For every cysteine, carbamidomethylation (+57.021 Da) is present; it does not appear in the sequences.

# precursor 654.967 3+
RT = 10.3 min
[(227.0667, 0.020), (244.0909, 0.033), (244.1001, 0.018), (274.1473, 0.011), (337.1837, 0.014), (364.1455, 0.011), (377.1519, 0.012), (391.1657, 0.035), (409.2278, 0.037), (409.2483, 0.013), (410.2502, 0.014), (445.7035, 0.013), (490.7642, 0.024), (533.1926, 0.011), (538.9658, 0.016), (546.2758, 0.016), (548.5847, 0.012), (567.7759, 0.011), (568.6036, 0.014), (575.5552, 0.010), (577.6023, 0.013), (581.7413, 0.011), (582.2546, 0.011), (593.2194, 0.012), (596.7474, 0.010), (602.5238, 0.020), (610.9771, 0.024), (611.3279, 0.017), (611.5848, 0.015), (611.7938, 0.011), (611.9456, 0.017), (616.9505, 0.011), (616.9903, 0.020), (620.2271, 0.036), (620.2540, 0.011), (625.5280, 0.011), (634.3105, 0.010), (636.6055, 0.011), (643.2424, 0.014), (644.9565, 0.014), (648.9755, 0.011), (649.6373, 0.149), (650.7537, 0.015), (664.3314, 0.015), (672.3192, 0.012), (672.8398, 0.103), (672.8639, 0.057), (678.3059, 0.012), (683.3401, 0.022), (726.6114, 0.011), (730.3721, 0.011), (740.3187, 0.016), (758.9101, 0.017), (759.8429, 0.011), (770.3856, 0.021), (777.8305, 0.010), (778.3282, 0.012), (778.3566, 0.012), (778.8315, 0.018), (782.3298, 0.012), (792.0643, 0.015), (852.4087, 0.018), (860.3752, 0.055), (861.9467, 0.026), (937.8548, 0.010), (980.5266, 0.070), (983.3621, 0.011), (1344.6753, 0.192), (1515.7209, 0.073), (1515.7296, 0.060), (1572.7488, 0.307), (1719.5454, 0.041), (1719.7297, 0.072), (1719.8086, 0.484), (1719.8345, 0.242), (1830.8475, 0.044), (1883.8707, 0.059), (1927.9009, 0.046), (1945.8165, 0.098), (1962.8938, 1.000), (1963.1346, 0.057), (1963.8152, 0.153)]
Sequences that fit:
1. DQFGGDPHEPLSHHPHR (prob. 98%)
Elemental formula: C85H119N29O26 | Calculated monoisotopic mass: 1961.8881 Da | Bonds covered: 8 of 16 | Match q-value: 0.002
Peaks accounted for: y3 at 409.2278 | y5 at 683.3401 | y6 at 770.3856 | y8 at 980.5266 | y8²⁺ at 490.7642 | y13 at 1515.7209 | y14 at 1572.7488 | y15 at 1719.8086 | b2 at 244.0909 | b3 at 391.1657 | b6 at 620.2271 | b14²⁺ at 777.8305 | y9-H2O²⁺ at 546.2758 | y14-NH3²⁺ at 778.3566 | y16-NH3 at 1830.8475 | b2-NH3 at 227.0667 | p-H2O³⁺ at 648.9755 | p at 1962.8938 | b14²⁺+i at 778.3282 | b14²⁺+2i at 778.8315

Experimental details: For digestion, trypsin was used. The instrument was autoflex, and the fragmentation method was CID.